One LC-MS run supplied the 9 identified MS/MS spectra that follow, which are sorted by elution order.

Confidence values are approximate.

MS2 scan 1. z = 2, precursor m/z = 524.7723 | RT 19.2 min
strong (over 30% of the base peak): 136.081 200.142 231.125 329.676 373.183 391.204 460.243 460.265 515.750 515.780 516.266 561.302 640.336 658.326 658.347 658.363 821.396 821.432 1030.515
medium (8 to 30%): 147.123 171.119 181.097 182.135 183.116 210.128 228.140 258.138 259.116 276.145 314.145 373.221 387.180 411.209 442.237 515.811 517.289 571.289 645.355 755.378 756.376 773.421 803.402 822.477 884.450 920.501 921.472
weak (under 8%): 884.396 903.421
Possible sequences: {"QVYPTPSEK": "high, 99%"}
Intensity explained: 51%; Backbone bonds with an ion: 6 of 8; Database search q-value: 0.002
Fragment matches:
200.14,a2
210.13,b2-H2O
228.14,b2
258.14,y2-H2O
276.15,y2
329.68,y6(2+)
373.18,b3-H2O
391.20,b3
411.21,y7(2+)
442.24,y4-H2O
460.24,y4
515.75,p-H2O(2+)
516.27,p-NH3(2+)
561.30,y5
571.29,b5-H2O
640.34,y6-H2O
658.35,y6
755.38,b7-H2O
756.38,b7-NH3
803.40,y7-H2O
821.40,y7
884.40,b8-H2O
903.42,y8-NH3
920.50,y8

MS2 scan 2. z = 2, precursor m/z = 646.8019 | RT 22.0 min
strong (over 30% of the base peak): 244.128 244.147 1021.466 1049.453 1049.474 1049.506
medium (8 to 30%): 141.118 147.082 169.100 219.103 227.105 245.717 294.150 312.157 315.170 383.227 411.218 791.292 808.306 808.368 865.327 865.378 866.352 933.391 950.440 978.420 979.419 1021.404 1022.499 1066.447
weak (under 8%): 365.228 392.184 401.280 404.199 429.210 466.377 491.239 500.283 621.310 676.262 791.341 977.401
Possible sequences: {"RSGGGYDDGLAPQ": "high, 99%"}
Intensity explained: 64%; Backbone bonds with an ion: 6 of 12; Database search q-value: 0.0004
Fragment matches:
147.08,y1
169.10,internal AP
227.11,b2-NH3
244.13,y2
244.15,b2
315.17,y3
411.22,y4-NH3
676.26,b7-NH3
791.29,b8-NH3
808.31,b8
865.33,b9
950.44,a10
978.42,b10
1021.47,a11
1049.45,y11
1049.47,b11

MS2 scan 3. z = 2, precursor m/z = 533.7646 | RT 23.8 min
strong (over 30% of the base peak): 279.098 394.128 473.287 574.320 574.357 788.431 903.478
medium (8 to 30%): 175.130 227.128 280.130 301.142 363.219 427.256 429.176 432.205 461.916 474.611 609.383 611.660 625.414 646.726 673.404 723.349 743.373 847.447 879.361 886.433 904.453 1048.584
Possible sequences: {"YDDVTGQLR": "high, 99%"}
Intensity explained: 41%; Backbone bonds with an ion: 3 of 8; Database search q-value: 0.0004
Fragment matches:
279.10,b2
394.13,b3
473.29,y4
673.40,y6
788.43,y7
886.43,y8-NH3

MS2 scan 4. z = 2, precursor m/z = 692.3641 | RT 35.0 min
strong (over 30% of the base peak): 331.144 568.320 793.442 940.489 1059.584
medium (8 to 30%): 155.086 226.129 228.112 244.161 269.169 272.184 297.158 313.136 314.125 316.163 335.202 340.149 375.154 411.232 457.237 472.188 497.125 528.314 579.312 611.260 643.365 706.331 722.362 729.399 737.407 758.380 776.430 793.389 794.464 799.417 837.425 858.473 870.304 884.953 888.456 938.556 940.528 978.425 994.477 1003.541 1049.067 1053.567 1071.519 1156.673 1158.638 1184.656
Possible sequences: {"QAMLFPQPAQPR": "fairly high, 90%"}
Intensity explained: 36%; Backbone bonds with an ion: 5 of 11; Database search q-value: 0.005
Fragment matches:
297.16,internal QPA
313.14,b3-H2O
314.13,b3-NH3
331.14,b3
568.32,y5
776.43,y7-NH3
793.44,y7
940.49,y8
1053.57,y9
1184.66,y10

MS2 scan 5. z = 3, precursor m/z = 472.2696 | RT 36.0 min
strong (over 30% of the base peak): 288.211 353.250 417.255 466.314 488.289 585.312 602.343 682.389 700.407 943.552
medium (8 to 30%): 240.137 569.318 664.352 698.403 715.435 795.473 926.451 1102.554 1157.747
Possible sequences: {"EKIISELNAELR": "fairly high, 90%"}
Intensity explained: 68%; Backbone bonds with an ion: 5 of 11; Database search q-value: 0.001
Fragment matches:
240.14,b2-H2O
288.21,y2
417.26,y3
466.31,b4-H2O
488.29,y4
585.31,y5-NH3
602.34,y5
682.39,b6-H2O
698.40,y6-NH3
700.41,b6
715.44,y6
795.47,b7-H2O

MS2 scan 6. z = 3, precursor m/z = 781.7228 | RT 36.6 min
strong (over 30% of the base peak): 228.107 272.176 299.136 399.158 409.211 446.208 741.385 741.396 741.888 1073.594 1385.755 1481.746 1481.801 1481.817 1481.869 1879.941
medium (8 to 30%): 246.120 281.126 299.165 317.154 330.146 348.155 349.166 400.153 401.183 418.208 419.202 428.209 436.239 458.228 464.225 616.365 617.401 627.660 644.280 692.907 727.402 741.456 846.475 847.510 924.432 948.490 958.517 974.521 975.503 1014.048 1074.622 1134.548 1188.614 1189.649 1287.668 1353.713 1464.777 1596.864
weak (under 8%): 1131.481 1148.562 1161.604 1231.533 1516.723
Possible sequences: {"SGTAFPADDPPVDVQTEEARLK": "fairly high, 90%"}
Intensity explained: 45%; Backbone bonds with an ion: 10 of 21; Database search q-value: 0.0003
Fragment matches:
299.14,b4-H2O
317.15,b4
399.16,internal PADD
409.21,internal DPPV
446.21,b5-H2O
458.23,internal VQTE
464.23,b5
616.37,y5
727.40,y6-H2O
741.40,y13(2+)
741.89,y13(2+) iso1
846.48,y7
974.52,y8
1014.05,y18(2+)
1073.59,y9
1188.61,y10
1287.67,y11
1464.78,y13-NH3
1481.80,y13
1596.86,y14
1879.94,y17

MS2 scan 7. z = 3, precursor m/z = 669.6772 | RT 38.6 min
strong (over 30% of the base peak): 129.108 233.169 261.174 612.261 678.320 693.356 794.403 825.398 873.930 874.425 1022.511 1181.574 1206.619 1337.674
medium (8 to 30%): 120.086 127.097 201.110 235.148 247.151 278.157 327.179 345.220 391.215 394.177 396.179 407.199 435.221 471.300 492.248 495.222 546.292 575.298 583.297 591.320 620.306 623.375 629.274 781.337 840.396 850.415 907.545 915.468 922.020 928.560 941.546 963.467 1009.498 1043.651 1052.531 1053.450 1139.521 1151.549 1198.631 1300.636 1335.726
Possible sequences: {"FLPGGEAEALDITGTKEMK": "high, 99%"}
Intensity explained: 27%; Backbone bonds with an ion: 8 of 18; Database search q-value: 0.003
Fragment matches:
233.17,a2
278.16,y2
407.20,y3
583.30,b6-H2O
693.36,y6
794.40,y7
825.40,y16(2+)
873.93,y17(2+)
874.43,y17(2+) iso1
1022.51,y9
1206.62,y11

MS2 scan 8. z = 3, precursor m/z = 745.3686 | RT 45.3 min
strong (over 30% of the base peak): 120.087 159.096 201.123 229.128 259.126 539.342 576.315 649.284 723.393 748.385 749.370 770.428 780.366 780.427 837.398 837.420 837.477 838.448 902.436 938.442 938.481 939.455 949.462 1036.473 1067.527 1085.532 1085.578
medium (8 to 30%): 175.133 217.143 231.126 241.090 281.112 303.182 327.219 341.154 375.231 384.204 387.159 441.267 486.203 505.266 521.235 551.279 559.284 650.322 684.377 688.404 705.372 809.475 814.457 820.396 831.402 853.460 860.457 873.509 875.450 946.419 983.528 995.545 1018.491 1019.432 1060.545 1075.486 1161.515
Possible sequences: {"VEEQYVSNSLFTGGFNSVTR": "high, 99%"}
Intensity explained: 43%; Backbone bonds with an ion: 13 of 19; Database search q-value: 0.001
Fragment matches:
201.12,a2
229.13,b2
375.23,y3
387.16,internal EEQ
486.20,b4
559.28,y5-NH3
576.32,y5
649.28,b5
705.37,y6-H2O
723.39,y6
748.39,b6
780.43,y7
820.40,y8-NH3
837.42,y8
938.48,y9
949.46,b8
1018.49,b9-H2O
1019.43,b9-NH3
1036.47,b9
1067.53,y10-H2O
1085.53,y10

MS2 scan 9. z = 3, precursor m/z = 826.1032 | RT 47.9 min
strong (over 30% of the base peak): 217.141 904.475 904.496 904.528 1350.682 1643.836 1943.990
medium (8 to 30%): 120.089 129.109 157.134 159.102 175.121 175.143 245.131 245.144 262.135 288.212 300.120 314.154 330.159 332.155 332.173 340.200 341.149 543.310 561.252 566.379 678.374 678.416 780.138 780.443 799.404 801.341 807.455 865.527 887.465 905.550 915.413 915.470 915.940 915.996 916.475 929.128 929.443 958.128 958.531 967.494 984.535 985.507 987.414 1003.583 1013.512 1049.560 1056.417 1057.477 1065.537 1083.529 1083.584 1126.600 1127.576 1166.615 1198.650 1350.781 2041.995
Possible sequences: {"FNPSDPNKLLPSYVPEGSFIVR": "fairly high, 90%"}
Intensity explained: 29%; Backbone bonds with an ion: 9 of 21; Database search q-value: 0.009
Fragment matches:
175.12,y1
300.12,internal PSD
340.20,internal PNK
341.15,b3-H2O
561.25,b5
566.38,internal PNKLL
678.37,y6
780.44,y14-NH3(2+)
807.46,y7
887.47,y8-NH3
904.50,y8
958.53,y17(2+)
985.51,a9
1003.58,y9
1013.51,b9
1126.60,b10
1166.62,y10
1350.68,y12

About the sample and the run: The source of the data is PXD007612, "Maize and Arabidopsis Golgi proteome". Species listed for the study: Arabidopsis thaliana and Zea mays. The study compares the proteomes of ER and Golgi membranes isolated by flotation centrifugation from etiolated maize coleoptiles and young Arabidopsis leaves, focusing on cell wall synthesis enzymes. Maize Golgi membranes were further separated by free-flow electrophoresis into fractions to examine how the proteins are distributed across them. Sucrose-gradient flotation centrifugation of membranes, optional free-flow electrophoresis fractionation, acetone precipitation, overnight trypsin digestion; nanoLC on C18 ChromXP trap and analytical columns (120 min) coupled to a TripleTOF 5600 plus. For digestion, trypsin was used. The spectra were recorded on TripleTOF 5600.